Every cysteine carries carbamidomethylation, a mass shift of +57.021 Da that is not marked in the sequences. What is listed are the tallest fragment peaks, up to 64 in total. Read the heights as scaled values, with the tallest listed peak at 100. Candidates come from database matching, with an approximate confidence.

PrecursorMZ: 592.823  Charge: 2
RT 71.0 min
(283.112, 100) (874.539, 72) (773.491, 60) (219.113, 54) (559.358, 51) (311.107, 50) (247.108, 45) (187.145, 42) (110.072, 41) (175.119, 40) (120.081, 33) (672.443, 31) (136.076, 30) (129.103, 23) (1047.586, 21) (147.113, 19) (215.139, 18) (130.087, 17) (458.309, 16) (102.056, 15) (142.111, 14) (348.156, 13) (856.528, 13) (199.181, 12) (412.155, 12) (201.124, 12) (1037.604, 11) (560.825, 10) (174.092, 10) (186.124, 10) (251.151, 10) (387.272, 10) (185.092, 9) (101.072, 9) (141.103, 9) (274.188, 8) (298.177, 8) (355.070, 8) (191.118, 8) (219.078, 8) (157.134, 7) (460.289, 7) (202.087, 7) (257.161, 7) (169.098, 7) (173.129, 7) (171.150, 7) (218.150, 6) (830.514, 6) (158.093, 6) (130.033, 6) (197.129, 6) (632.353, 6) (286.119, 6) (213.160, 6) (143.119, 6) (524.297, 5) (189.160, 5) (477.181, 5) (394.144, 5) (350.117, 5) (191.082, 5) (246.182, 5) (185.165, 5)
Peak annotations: y1 +R 175.119; y2 +V 274.188; y3 +L 387.272; y4 +A 458.309; y5 +T 559.358; y6 +L 672.443; y7 +T 773.491; y8 +T 874.539; y9 +Y 1037.604; b2 +M(+15.99)Y 311.107; b3 +T 412.155; y1-NH3 158.093; y2-NH3 257.161; y8-H2O 856.528; b2-CH4SO 247.108; b3-CH4SO 348.156; b3-H2O 394.144; a2 283.112; prec-CH4SO^2+ 560.825; internal LV-CO 185.165; internal TL-CO 187.145; internal TL-H2O 197.129; internal LV 213.160; internal TL 215.139; Imm-Y 136.076
Peptide matches: {"M(+15.99)YTTLTALVR": "99%"}
PTMs: oxidation on M1 | Formula: C52H89N13O16S | Calculated mass: 1183.6271 Da | Cleavages seen: 9 of 9 | Order not fixed by the main ion series: none

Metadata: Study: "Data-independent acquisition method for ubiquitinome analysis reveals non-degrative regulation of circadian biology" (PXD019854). The sample originates from Homo sapiens. Sample details: strain: U2OS; material: cells; treatment: MG132 (proteasome inhibitor); dose: 10 µM; time: 4 h; medium: DMEM with 10% fetal bovine serum; extract: diGly (K-ε-GG) antibody enrichment; fraction: pool P1. Protease used: trypsin. The spectra come from Q Exactive, and fragmentation was by HCD.